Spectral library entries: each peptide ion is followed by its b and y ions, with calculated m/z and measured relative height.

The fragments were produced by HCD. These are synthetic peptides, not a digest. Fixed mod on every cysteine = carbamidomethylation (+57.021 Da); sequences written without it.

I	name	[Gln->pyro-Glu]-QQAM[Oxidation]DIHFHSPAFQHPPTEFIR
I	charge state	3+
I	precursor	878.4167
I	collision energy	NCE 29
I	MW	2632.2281
{175.12, 90} = y1
{240.10, 30} = b2
{311.14, 70} = b3
{381.71, 30} = y6 2+
{430.24, 330} = y7 2+
{435.27, 40} = y3
{458.17, 30} = b4
{498.77, 100} = y8 2+
{564.31, 10} = y4
{573.20, 120} = b5
{597.75, 30} = b10 2+
{636.33, 30} = y10 2+
{646.28, 20} = b11 2+
{665.36, 30} = y5
{681.80, 80} = b12 2+
{686.28, 10} = b6
{720.38, 120} = y12 2+
{755.33, 40} = b13 2+
{762.41, 190} = y6
{763.89, 100} = y13 2+
{819.36, 100} = b14 2+
{823.34, 70} = b7
{832.42, 100} = y14 2+
{859.47, 999} = y7
{887.89, 70} = b15 2+
{905.95, 70} = y15 2+
{970.41, 40} = b8
{974.48, 70} = y16 2+
{996.53, 120} = y8
{1031.03, 10} = y17 2+
{1088.54, 20} = y18 2+
{1107.47, 40} = b9
{1124.58, 30} = y9
{1194.50, 80} = b10
{1342.69, 10} = y11
{1362.59, 10} = b12
{1439.74, 30} = y12
{1509.66, 20} = b13
{1526.78, 20} = y13
{1637.72, 50} = b14
$$$$

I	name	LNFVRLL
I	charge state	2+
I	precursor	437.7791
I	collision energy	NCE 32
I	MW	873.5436
{132.10, 50} = y1
{228.13, 260} = b2
{245.19, 30} = y2
{375.20, 30} = b3
{401.29, 290} = y3
{500.36, 390} = y4
{630.37, 50} = b5
{647.42, 999} = y5
{743.46, 10} = b6
{761.47, 769} = y6
$$$$

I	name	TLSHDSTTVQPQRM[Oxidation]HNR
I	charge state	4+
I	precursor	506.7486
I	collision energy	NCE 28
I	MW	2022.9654
{215.14, 90} = b2
{318.83, 50} = y7 3+
{394.54, 20} = y9 3+
{422.20, 20} = b8 2+
{428.22, 30} = y10 3+
{439.23, 20} = b4
{477.74, 999} = y7 2+
{541.77, 609} = y8 2+
{554.26, 30} = b5
{574.94, 80} = y14 3+
{579.28, 20} = b15 3+
{591.30, 310} = y9 2+
{603.95, 579} = y15 3+
{617.29, 20} = b16 3+
{641.29, 40} = b6
{641.65, 100} = y16 3+
{641.83, 180} = y10 2+
{692.35, 40} = y11 2+
{735.87, 70} = y12 2+
{742.34, 30} = b7
{793.38, 160} = y13 2+
{843.38, 130} = b8
{925.43, 40} = b16 2+
{942.45, 70} = b9
$$$$

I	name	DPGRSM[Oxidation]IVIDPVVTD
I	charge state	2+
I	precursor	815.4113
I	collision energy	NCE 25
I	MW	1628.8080
{134.04, 10} = y1
{213.09, 20} = b2
{235.09, 509} = y2
{334.16, 270} = y3
{426.21, 10} = b4
{436.72, 70} = b8 2+
{493.26, 70} = b9 2+
{530.28, 400} = y5
{550.77, 370} = b10 2+
{599.30, 809} = b11 2+
{645.31, 170} = y6
{648.83, 999} = b12 2+
{660.28, 20} = b6
{698.37, 549} = b13 2+
{748.89, 240} = b14 2+
{757.90, 20} = y14 2+
{758.39, 60} = y7
{773.36, 110} = b7
{857.46, 30} = y8
{872.43, 170} = b8
{985.51, 619} = b9
{1100.54, 639} = b10
{1197.59, 20} = b11
{1296.66, 340} = b12
{1395.73, 170} = b13
$$$$

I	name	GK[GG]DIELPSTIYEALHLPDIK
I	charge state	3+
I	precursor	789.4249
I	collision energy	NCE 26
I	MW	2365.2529
{147.11, 90} = y1
{260.20, 509} = y2
{300.17, 350} = b2
{361.71, 30} = y6 2+
{415.19, 250} = b3
{418.26, 20} = y7 2+
{472.28, 260} = y4
{528.28, 260} = b4
{584.81, 20} = b10 2+
{585.36, 110} = y5
{599.83, 60} = y10 2+
{656.37, 40} = y11 2+
{657.32, 160} = b5
{722.42, 140} = y6
{730.87, 20} = b12 2+
{750.41, 40} = y13 2+
{766.39, 40} = b13 2+
{770.40, 559} = b6
{798.94, 999} = y14 2+
{835.50, 60} = y7
{855.48, 430} = y15 2+
{867.46, 20} = b7
{891.46, 100} = b15 2+
{906.54, 70} = y8
{920.00, 599} = y16 2+
{948.00, 130} = b16 2+
{954.49, 30} = b8
{976.54, 360} = y17 2+
{1034.05, 939} = y18 2+
{1035.58, 90} = y9
{1054.04, 390} = b18 2+
{1055.54, 50} = b9
{1110.58, 60} = b19 2+
{1168.62, 40} = b10
{1198.65, 160} = y10
{1311.73, 30} = y11
{1596.86, 130} = y14
$$$$